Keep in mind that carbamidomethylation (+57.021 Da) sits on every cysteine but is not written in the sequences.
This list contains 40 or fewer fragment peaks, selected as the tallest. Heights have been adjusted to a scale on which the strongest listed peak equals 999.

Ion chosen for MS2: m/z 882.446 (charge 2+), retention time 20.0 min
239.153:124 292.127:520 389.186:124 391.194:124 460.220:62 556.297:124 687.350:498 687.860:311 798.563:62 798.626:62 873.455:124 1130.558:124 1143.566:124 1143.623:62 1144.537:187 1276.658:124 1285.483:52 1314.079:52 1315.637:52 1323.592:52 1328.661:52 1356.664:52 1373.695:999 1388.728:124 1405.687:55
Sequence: GYAVPPGETYTAIEAPK
Probability correct: 60%
Observed mass: 1762.877 Da
Ion assignments: y12 at 1276.658, y13 at 1373.695, y13^2 at 687.350, b3 at 292.127, b4 at 391.194, y13-NH3 at 1356.664, p-H2O^2 at 873.455

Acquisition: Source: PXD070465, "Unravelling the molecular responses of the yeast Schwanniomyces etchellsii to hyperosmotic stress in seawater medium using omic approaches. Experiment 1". The proteins had been digested by trypsin. The mass spectrometer was TripleTOF 6600+.